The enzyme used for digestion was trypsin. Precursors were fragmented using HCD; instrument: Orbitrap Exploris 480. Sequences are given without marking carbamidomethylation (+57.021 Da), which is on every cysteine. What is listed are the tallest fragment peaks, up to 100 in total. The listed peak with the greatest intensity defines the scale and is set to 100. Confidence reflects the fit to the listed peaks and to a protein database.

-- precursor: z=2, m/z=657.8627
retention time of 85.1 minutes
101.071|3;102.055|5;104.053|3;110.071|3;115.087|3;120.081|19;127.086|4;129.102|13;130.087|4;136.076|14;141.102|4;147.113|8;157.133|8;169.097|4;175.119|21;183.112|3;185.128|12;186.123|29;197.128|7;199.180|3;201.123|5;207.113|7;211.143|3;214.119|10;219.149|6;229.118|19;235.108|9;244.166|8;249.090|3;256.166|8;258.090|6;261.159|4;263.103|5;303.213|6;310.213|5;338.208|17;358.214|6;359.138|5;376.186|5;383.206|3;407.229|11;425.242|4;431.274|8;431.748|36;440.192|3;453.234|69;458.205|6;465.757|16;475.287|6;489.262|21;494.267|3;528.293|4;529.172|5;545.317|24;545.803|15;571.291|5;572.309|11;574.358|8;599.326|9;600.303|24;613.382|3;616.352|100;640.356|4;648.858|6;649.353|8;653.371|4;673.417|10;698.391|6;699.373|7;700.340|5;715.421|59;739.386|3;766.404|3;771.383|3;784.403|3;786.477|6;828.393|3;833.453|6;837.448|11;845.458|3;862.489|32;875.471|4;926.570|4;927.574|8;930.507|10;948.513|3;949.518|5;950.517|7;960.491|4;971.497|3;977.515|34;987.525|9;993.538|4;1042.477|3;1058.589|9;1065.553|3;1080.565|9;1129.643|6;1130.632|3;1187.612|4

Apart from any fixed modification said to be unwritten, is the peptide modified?
Yes. Reportable: cyclisation to pyroglutamate on the N-terminus.

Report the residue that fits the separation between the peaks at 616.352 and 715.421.
A residue mass of 99.068, that of valine (V), matches the observed gap of 99.069.

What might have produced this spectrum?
{"[Gln->pyro-Glu]-QLLDFVANQKR": "99%"}

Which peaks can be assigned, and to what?
101.07 -> Imm-Q; 120.08 -> Imm-F; 175.12 -> y1; 197.13 -> a2; 201.12 -> internal-LD-CO; 207.11 -> b2-H2O; 229.12 -> internal-LD; 235.11 -> internal-DF-CO; 263.10 -> internal-DF; 303.21 -> y2; 310.21 -> a3; 338.21 -> b3; 358.21 -> y6^2; 376.19 -> internal-LDF; 425.24 -> a4; 431.27 -> y3; 431.75 -> y7^2; 453.23 -> b4; 489.26 -> y8^2; 528.29 -> y4-NH3; 545.32 -> y4; 545.80 -> y9^2; 572.31 -> a5; 599.33 -> y5-NH3; 600.30 -> b5; 616.35 -> y5; 648.86 -> prec-H2O^2; 649.35 -> prec-NH3^2; 698.39 -> y6-NH3; 699.37 -> b6; 715.42 -> y6; 845.46 -> y7-NH3; 862.49 -> y7; 960.49 -> y8-NH3; 977.52 -> y8
Probable co-eluting peptide: NVPCTVIEAGPCVVTQVK, 3+, precursor 657.67. Ions: 147.11 -> y1; 214.12 -> b2; 475.29 -> y4; 574.36 -> y5; 784.40 -> b7; 833.45 -> y7; 930.51 -> y8; 987.53 -> y9; 1187.61 -> y11